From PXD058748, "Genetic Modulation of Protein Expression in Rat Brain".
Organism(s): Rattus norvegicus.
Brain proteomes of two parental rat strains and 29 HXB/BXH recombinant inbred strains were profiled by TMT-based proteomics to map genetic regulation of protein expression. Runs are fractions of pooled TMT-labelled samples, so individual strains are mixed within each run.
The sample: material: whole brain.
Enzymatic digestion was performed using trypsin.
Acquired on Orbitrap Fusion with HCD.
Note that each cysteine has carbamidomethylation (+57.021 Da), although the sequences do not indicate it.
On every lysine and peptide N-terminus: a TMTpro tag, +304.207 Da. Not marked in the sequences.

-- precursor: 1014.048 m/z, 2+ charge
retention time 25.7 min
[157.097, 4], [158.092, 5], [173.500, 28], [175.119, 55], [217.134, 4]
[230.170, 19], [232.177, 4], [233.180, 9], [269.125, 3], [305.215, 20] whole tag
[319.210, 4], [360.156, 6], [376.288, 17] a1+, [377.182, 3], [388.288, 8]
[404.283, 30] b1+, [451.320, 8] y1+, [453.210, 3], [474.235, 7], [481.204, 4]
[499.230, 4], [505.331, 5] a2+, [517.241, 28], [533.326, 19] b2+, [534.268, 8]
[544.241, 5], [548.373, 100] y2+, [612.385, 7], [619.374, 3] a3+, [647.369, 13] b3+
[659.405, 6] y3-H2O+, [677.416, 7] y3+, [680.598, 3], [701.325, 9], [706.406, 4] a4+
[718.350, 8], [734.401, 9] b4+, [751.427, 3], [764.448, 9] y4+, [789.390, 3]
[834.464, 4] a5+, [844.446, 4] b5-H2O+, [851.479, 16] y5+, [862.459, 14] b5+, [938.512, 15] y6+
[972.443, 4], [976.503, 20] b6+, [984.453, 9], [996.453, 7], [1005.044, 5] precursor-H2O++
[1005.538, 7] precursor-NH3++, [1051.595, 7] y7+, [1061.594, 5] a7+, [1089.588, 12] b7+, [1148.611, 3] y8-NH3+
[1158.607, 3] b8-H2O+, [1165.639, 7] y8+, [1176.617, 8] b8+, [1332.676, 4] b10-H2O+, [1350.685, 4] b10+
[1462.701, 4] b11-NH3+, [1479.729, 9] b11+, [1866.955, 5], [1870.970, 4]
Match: VENSQNLSSSEPK (0.99)
Modified residues: only the fixed ones
Monoisotopic mass: 2026.0828 Da
Matched intensity: 60%
Backbone bonds with an ion: 12 of 12
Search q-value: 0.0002
Protein: Ral GTPase-activating protein subunit alpha-2 (Ralgapa2, P86411)
Residues: 783-795
Species: Rattus norvegicus